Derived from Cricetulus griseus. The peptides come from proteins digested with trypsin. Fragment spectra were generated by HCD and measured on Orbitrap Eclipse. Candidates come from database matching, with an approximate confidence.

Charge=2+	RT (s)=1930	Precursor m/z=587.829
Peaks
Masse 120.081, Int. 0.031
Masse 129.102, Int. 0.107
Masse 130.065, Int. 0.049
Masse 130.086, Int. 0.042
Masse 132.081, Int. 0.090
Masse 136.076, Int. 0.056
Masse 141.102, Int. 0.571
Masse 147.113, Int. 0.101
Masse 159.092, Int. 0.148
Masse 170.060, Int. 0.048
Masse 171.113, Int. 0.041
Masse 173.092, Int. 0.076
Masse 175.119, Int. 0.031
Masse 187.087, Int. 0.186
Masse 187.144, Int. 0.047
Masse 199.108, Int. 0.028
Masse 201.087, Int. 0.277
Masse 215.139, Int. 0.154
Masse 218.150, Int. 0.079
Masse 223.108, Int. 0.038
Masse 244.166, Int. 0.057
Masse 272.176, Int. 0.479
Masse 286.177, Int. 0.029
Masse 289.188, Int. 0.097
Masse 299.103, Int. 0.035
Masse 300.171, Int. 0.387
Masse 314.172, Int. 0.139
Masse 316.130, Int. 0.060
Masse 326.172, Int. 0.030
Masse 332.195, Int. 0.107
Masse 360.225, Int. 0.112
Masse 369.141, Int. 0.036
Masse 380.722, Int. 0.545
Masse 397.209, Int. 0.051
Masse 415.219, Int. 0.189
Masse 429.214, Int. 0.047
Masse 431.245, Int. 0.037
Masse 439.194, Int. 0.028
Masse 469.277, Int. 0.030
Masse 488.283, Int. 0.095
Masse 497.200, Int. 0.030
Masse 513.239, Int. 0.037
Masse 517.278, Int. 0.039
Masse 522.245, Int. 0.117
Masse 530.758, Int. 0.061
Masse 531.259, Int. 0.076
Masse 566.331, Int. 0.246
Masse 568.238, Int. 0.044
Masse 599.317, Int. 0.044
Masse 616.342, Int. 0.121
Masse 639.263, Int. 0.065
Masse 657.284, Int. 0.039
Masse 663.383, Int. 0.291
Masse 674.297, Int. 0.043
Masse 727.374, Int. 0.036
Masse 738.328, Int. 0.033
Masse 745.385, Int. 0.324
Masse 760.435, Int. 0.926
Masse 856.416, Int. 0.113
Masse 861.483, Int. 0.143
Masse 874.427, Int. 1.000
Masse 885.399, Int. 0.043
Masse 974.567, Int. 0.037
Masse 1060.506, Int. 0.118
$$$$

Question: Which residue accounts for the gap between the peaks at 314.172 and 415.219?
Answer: The observed gap, 101.047, agrees with the residue mass of threonine (T), 101.048.

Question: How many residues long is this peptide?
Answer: Residue count: 11.

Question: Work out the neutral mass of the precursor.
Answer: 1173.643 Da, obtained as 2 × (m/z − 1.00728).

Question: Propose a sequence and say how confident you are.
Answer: AEITPPPPQPK - 0.99

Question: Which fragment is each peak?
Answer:
- y1-H2O, 129.102
- y1-NH3, 130.086
- y1, 147.113
- a2, 173.092
- b2, 201.087
- y2, 244.166
- a3, 286.177
- b3, 314.172
- y6²⁺, 332.195
- y7²⁺, 380.722
- b4-H2O, 397.209
- b4, 415.219
- y8²⁺, 431.245
- y4, 469.277
- int(PPPPQ), 517.278
- y5, 566.331
- y6, 663.383
- y7, 760.435
- y8, 861.483
- y9, 974.567
Another precursor seems to contribute: LWEEQQAAAK [z=2] - y2 218.150, y3 289.188, b2 300.171, y4 360.225, b3 429.214, y5 488.283, y6 616.342, y7 745.385, y8 874.427, y9 1060.506